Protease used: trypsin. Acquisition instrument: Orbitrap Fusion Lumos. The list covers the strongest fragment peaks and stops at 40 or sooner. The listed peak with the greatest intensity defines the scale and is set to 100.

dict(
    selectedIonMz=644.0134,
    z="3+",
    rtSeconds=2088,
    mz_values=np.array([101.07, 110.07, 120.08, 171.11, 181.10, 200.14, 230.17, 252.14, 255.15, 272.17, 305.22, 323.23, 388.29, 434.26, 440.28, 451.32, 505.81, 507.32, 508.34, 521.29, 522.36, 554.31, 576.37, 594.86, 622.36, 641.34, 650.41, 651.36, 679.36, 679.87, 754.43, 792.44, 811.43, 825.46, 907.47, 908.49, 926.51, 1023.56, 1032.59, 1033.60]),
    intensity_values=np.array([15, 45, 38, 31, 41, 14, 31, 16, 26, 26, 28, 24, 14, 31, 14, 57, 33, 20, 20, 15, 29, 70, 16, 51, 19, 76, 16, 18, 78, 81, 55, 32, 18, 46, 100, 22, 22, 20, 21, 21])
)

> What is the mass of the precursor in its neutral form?
Take the m/z, subtract 1.00728, multiply what remains by 3, and you get 1929.018 Da.

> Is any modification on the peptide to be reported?
Yes. Mods: a TMTpro tag on the N-terminus.

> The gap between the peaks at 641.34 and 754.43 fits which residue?
The gap comes to 113.09. The residue that fits is leucine or isoleucine (L/I), residue mass 113.08.

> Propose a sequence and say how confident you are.
[TMTpro]-ESTGLDPTALSPANPR
Estimated confidence: 0.99
Not ruled out: n/a

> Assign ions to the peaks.
171.11 → int(GL)
255.15 → y2-NH3+
272.17 → y2+
305.22 → whole tag
434.26 → b1+
521.29 → b2+
554.31 → y5+
641.34 → y6+
651.36 → a4+
679.36 → b4+
754.43 → y7+
792.44 → b5+
825.46 → y8+
907.47 → b6+
908.49 → y9-H2O+
926.51 → y9+
1023.56 → y10+